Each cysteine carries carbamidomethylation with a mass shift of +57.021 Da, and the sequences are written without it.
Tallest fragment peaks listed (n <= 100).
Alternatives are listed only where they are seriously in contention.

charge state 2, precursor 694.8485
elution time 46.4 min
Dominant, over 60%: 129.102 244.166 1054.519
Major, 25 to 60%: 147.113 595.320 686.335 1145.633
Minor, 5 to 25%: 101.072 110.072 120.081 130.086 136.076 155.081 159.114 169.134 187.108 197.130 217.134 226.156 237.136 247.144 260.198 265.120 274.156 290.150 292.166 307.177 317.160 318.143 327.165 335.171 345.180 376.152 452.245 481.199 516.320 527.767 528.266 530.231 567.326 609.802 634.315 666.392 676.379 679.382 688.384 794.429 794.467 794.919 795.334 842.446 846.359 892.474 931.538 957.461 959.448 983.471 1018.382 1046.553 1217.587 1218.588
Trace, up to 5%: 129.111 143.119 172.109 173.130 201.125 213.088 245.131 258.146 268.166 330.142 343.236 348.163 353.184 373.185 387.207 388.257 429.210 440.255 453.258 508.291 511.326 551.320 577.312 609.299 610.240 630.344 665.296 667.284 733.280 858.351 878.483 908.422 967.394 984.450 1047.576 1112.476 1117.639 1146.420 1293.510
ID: (+43.01)-KYPDYYQQIK, firm, 99%
Modified residues: carbamylation on the N-terminus
Molecular formula: C65H93N15O19
Bonds covered: 9 of 9
Taxon: Homo sapiens
Measured neutral mass: 1387.682 Da
Peaks accounted for: 1054.519 y_8, 129.102 y_1-H2O, 147.113 y_1, 686.335 precursor-NH3²⁺, 136.076 imm Y, 957.461 y_7, 842.446 y_6, 335.171 b_2, 318.143 b_2-NH3, 317.160 b_2-H2O, 130.086 y_1-NH3, 679.382 y_5, 528.266 y_8²⁺ 13C, 307.177 a_2, 1218.588 y_9 13C, 527.767 y_8²⁺, 1217.587 y_9, 795.334 internal PDYYQQ, 260.198 y_2, 101.072 imm Q, 530.231 b_4-NH3, 516.320 y_4, 376.152 internal YPD, 172.109 b_1, 1112.476 b_8-NH3, 388.257 y_3, 609.299 y_9²⁺

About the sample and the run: The sample material stems from Homo sapiens. Recorded for this sample: strain: U2OS; treatment: hydroxyurea; time: 24 h; extract: His10-SUMO-2 conjugate purification (denaturing). Cleaved with trypsin. Fragmentation: HCD.